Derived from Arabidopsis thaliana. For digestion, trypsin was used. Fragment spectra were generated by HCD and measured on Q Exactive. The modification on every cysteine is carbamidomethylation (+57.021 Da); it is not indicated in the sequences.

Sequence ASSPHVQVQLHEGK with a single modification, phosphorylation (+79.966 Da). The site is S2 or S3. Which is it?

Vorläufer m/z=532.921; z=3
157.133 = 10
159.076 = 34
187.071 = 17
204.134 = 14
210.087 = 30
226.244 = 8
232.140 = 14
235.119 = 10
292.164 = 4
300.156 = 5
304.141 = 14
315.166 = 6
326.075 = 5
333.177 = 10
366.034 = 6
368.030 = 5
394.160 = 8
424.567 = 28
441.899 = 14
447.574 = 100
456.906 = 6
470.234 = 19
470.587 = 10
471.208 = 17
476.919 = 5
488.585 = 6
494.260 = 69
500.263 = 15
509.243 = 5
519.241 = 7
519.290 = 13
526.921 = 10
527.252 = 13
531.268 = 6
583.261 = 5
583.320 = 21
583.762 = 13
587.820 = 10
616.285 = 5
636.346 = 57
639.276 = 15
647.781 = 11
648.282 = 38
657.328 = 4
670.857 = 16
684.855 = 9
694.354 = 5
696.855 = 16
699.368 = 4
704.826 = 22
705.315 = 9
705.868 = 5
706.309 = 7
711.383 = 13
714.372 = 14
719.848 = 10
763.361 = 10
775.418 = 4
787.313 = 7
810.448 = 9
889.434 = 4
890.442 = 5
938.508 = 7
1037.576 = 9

site: S3 | peptide: ASS(ph)PHVQVQLHEGK. There is a fit between b(2) at 159.076 and y(12) 2+ at 719.848 and S3, and none between b(2) at 159.076 and y(12) 2+ at 719.848 and S2.

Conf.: near certain
Ion assignments: b(2) = 159.08, y(2) = 204.13, y(5) 2+ = 292.16, y(3)-H2O = 315.17, b(3) = 326.08, y(3) = 333.18, b(7) 2+ = 394.16, y(11) 3+ = 424.57, y(4) = 470.23, precursor-H3PO4 3+ = 500.26, y(13) 3+ = 509.24, y(9) 2+ = 519.29, precursor-H2O 3+ = 526.92, precursor-NH3 3+ = 527.25, y(5) = 583.32, y(10) 2+ = 587.82, y(11) 2+ = 636.35, y(12)-H3PO4 2+ = 670.86, y(6)-NH3 = 694.35, y(6) = 711.38, y(13)-H3PO4 2+ = 714.37, y(12) 2+ = 719.85, y(13) 2+ = 763.36, b(7) = 787.31, y(7) = 810.45, y(8) = 938.51, y(9) = 1037.58